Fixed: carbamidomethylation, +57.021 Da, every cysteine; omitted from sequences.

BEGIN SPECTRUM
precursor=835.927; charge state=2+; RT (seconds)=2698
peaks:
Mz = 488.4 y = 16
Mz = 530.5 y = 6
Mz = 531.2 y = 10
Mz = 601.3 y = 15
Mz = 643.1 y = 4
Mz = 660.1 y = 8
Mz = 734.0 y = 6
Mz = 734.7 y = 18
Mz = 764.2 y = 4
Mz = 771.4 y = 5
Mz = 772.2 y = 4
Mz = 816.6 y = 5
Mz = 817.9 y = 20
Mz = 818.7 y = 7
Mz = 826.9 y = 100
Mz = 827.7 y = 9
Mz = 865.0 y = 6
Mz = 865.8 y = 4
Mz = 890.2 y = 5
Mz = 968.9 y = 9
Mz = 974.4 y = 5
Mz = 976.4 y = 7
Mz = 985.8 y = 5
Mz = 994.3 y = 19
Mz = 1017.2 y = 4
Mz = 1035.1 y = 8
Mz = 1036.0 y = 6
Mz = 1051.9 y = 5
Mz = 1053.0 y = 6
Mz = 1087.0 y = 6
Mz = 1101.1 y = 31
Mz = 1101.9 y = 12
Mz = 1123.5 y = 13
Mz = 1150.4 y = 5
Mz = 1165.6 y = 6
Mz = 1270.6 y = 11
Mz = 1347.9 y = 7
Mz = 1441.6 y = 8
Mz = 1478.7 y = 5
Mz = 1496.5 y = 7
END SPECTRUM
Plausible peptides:
#1 QTGNFEETYISLLR - near certain
Monoisotopic mass: 1669.8312 Da
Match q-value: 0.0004
Protein's organism: Trichococcus patagoniensis
Residues whose order the peaks leave open: Q1-T2, G3-N4, E7-T8, S11-L13
Fragment assignments: 488.4: y4, 531.2: b5-NH3, 601.3: y5, 660.1: b6-NH3, 764.2: y6, 826.9: precursor-H2O^2, 890.2: b8-NH3, 976.4: y8-H2O, 994.3: y8, 1123.5: y9, 1165.6: b10-H2O, 1270.6: y10, 1441.6: y12, 1478.7: b13-H2O, 1496.5: b13

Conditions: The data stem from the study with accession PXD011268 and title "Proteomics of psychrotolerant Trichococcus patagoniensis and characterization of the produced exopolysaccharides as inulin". Origin (species): Trichococcus patagoniensis. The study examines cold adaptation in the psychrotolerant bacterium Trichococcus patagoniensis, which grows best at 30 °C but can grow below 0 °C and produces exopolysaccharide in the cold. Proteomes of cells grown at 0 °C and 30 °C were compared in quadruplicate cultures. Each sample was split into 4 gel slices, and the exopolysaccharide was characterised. Sample conditions: strain: DSM 18806T; material: cells; treatment: growth at 30 °C; extract: French press lysate, in-gel tryptic digest; fraction: gel slice b. The protein sample was treated with trypsin for digestion. Instrument used: LTQ Orbitrap. Fragmentation used: CID. Fragment m/z values are accurate only to about 0.5.